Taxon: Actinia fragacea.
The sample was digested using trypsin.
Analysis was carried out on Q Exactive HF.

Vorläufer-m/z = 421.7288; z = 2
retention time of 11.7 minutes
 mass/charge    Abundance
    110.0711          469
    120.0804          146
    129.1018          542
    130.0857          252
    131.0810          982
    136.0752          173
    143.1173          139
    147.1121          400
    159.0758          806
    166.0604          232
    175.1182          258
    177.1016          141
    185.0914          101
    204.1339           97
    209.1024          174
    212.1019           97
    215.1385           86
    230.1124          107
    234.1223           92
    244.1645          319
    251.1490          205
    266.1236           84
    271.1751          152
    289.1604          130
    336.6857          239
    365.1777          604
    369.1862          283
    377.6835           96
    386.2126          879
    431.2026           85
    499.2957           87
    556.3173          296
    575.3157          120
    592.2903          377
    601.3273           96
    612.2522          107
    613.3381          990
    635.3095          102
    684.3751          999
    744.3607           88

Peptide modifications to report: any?
The answer is no.

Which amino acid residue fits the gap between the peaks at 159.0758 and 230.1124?
The residue mass of alanine (A) is 71.0371, which matches the gap of 71.0366.

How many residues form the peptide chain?
9 residues in total.

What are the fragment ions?
175.1182 -> y1 +R, 289.1604 -> y2 +N, 386.2126 -> y3 +P, 499.2957 -> y4 +I, 556.3173 -> y5 +G, 613.3381 -> y6 +G, 684.3751 -> y7 +A, 159.0758 -> b2 +SA, 230.1124 -> b3 +A, 369.1862 -> y3-NH3, 212.1019 -> b3-H2O, 131.0810 -> a2

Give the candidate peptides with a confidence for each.
SAAGGIPNR, probability 0.99

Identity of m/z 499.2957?
m/z 499.2957 is due to y4, that is, the last 4 residues (IPNR), charge 1+.

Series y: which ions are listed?
y1, y2, y3, y4, y5, y6 and y7.